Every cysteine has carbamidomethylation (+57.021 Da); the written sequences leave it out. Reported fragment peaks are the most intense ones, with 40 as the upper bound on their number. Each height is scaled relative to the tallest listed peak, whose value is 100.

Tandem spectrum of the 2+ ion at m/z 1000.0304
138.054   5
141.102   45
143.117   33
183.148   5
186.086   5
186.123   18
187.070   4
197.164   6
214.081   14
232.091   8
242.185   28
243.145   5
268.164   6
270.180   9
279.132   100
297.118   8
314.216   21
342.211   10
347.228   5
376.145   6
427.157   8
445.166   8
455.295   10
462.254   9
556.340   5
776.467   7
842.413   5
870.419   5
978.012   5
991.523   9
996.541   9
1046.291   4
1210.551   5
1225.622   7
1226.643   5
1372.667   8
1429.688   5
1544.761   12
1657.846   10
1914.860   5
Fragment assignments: 347.228 is y3 +SLK, 462.254 is y4 +D, 996.541 is y9, 1225.622 is y11 +ND, 1372.667 is y12 +F, 1544.761 is y14 +TA, 1657.846 is y15 +I, 455.295 is b3 +K(glut)VI, 556.340 is b4 +T, 870.419 is b15++, 242.185 is y2-H2O, 991.523 is prec-NH3++
Best candidate: K(glut)VITAFNDGLNHLDSLK
Assignment confidence: 90%
PTMs: glutarylation on K1
Explained intensity: 24%
Bond coverage: 9 of 16
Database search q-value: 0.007
Measured neutral mass: 1998.046 Da
Order not shown by the fragments: K1-V2, N7-D8, G9-L13, L16-K17

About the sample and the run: The sample: genotype: wild type; material: lung. Digest: trypsin. How were the ions fragmented? By HCD.